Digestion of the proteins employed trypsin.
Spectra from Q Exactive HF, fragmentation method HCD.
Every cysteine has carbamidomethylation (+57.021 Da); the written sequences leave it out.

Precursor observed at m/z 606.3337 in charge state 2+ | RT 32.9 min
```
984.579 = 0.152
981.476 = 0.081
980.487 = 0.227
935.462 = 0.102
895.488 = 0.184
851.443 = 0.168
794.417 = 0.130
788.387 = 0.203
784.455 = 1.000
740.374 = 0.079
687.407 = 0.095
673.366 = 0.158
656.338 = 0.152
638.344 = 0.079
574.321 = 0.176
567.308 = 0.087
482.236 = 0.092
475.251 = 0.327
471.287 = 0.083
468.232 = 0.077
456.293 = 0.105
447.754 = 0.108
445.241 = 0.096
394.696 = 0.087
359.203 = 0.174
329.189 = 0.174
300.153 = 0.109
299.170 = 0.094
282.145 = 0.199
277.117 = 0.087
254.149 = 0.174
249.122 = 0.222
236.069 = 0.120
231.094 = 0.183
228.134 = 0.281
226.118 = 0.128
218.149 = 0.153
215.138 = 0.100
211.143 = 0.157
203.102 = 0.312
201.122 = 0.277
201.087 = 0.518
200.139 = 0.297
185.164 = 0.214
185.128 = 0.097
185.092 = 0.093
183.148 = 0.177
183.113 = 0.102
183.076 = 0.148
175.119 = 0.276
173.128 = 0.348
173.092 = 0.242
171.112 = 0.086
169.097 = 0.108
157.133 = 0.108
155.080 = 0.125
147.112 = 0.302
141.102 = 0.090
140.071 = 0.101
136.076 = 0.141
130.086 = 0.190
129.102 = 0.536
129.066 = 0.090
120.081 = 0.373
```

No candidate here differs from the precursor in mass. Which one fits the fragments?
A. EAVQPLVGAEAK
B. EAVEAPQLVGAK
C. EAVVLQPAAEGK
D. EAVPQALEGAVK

Chosen: A (EAVQPLVGAEAK).

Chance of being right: 0.99
Annotation: 129.102 y1-H2O | 130.086 y1-NH3 | 147.112 y1 | 173.092 a2 | 183.076 b2-H2O | 200.139 y2-H2O | 201.087 b2 | 201.122 y2-NH3 | 218.149 y2 | 228.134 VGA internal | 282.145 b3-H2O | 299.170 AVQ internal | 300.153 b3 | 447.754 y9-H2O 2+ | 475.251 y5 | 574.321 y6 | 638.344 b6 | 687.407 y7 | 784.455 y8 | 895.488 y9-NH3